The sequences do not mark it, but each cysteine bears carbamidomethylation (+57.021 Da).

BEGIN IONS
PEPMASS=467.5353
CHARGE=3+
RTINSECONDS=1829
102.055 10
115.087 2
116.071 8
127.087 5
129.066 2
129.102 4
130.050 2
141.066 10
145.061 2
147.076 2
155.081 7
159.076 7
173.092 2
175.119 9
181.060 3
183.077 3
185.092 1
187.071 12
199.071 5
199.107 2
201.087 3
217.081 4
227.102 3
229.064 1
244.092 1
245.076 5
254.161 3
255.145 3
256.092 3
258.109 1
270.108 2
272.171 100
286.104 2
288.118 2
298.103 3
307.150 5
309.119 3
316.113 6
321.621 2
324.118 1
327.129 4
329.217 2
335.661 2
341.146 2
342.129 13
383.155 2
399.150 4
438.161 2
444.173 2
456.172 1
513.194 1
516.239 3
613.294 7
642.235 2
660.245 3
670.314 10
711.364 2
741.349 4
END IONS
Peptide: ADEAGSEAGPEDPR
Confidence: almost certain, 99%
PTMs: none
Molecular formula: C55H85N17O26
Calculated mass: 1399.5852 Da
Precursor error: -0.8 ppm
Backbone bonds with an ion: 9 of 13
Protein match: Fibrinogen alpha chain (FGA, A0A3Q2HTG2)
Species: Equus caballus
Observed mass: 1399.584 Da
Specificity: one end was not made by the enzyme
Interpreted peaks: {"102.055": "E immonium", "127.087": "internal-GP-CO", "129.066": "internal-AG", "145.061": "internal-GS", "155.081": "internal-GP", "159.076": "a2", "173.092": "internal-EA-CO", "175.119": "y1", "183.077": "internal-EA-H2O", "187.071": "b2", "199.071": "internal-SE-H2O", "199.107": "internal-PE-CO", "201.087": "internal-EA", "217.081": "internal-SE", "227.102": "internal-PE", "245.076": "internal-DE", "254.161": "y2-H2O", "255.145": "y2-NH3", "258.109": "internal-EAG", "272.171": "y2", "288.118": "a3", "298.103": "b3-H2O", "307.150": "y5 2+", "316.113": "b3", "324.118": "internal-PED-H2O", "335.661": "y6 2+", "342.129": "internal-PED", "399.150": "internal-GPED", "444.173": "b5", "513.194": "b6-H2O", "516.239": "y4", "613.294": "y5", "642.235": "b7-H2O", "660.245": "b7", "670.314": "y6", "741.349": "y7"}

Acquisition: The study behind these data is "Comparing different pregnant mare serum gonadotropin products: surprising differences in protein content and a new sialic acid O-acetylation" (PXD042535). Derived from Equus caballus. The sample: material: pregnant mare serum gonadotropin product; product: company D. The protease here was trypsin. Data were collected on Q Exactive.